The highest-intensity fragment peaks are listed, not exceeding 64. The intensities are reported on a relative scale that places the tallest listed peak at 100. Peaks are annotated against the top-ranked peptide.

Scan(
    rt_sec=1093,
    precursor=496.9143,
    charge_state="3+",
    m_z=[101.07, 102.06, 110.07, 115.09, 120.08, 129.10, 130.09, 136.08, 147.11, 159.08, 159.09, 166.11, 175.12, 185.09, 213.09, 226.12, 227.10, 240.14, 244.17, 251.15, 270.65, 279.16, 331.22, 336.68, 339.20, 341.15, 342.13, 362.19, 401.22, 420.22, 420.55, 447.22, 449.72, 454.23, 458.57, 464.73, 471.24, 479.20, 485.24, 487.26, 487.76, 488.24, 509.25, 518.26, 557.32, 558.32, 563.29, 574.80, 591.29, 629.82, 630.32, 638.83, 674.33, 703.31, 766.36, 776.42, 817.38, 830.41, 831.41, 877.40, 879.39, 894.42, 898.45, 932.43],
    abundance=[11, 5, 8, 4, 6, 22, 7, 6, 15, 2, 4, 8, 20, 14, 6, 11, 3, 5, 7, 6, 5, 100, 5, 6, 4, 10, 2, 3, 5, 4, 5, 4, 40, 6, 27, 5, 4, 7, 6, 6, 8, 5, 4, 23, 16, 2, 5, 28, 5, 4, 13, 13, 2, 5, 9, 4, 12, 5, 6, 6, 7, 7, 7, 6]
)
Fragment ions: {"175.12": "y1 +R", "331.22": "y2 +R", "166.11": "y2^2+", "557.32": "y4 +PE", "279.16": "y4^2+", "336.68": "y5^2+ +D", "898.45": "y7 +PE", "449.72": "y7^2+", "518.26": "y8^2+ +H", "574.80": "y9^2+ +L", "638.83": "y10^2+ +Q", "458.57": "y11^3+ +P", "213.09": "b2 +DP", "341.15": "b3 +Q", "454.23": "b4 +L", "591.29": "b5 +H", "817.38": "b7 +PE", "270.65": "y4-17^2+", "509.25": "y8-18^2+", "629.82": "y10-18^2+", "630.32": "y10-17^2+", "185.09": "a2", "563.29": "a5", "226.12": "int. PQ", "227.10": "int. PE", "251.15": "int. LH", "339.20": "int. PQL", "342.13": "int. PED", "479.20": "int. HPED", "101.07": "Q immonium", "102.06": "E immonium", "110.07": "H immonium", "558.32": "y4 iso1"}
Likeliest peptide: DPQLHPEDPERR
Confidence: 0.99
Monoisotopic mass: 1487.7117 Da
Mass error: +6.3 ppm
Explained intensity: 69%
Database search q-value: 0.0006

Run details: Sample conditions: run type: standard; material: synthetic tryptic peptide pool. Mass spectrometer Orbitrap Fusion ETD, fragmentation HCD. These are synthetic peptides, not a digest.